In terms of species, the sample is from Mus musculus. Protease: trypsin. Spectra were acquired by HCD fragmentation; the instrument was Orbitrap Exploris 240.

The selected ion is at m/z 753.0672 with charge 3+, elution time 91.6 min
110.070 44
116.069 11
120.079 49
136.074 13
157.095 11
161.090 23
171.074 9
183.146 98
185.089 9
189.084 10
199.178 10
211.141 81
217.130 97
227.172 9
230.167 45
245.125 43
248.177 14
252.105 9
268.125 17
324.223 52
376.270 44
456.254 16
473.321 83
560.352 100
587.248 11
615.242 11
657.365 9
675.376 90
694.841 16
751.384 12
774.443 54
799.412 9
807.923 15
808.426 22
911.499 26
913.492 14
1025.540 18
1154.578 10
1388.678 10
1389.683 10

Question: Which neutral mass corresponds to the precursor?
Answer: It is 2256.180 Da, since (m/z − 1.00728) × 3 gives that value.

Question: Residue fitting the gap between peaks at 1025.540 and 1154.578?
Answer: Observed difference: 129.038. Matching residue: glutamate (E). Residue mass: 129.043.

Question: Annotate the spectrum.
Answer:
| m/z | ion |
|---|---|
| 110.070 | imm H |
| 120.079 | imm F |
| 157.095 | int(SP-CO) |
| 161.090 | a2 |
| 171.074 | b2-H2O |
| 183.146 | int(PI-CO) |
| 185.089 | int(SP) |
| 189.084 | b2 |
| 199.178 | int(IL-CO) |
| 211.141 | int(PI) |
| 217.130 | int(PF-CO) |
| 227.172 | int(IL) |
| 230.167 | intact tag |
| 245.125 | int(PF) |
| 252.105 | int(NH) |
| 268.125 | b3-H2O |
| 324.223 | int(PIL) |
| 376.270 | y1 |
| 456.254 | y6^2 |
| 473.321 | y2 |
| 560.352 | y3 |
| 657.365 | y4-H2O |
| 675.376 | y4 |
| 694.841 | y10^2 |
| 751.384 | y11^2 |
| 774.443 | y5 |
| 799.412 | y12-NH3^2 |
| 807.923 | y12^2 |
| 808.426 | y12^2+i |
| 911.499 | y6 |
| 1025.540 | y7 |
| 1154.578 | y8 |
| 1388.678 | y10 |
| 1389.683 | y10+i |

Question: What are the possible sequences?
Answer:
* TSPFPILLSFENHVDSPK[TMT6plex] [0.99]

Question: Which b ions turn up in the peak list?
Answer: b2.

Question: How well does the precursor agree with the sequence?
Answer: A theoretical m/z of 753.0737 puts the error at -8.7 ppm.

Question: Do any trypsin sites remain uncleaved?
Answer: No missed sites.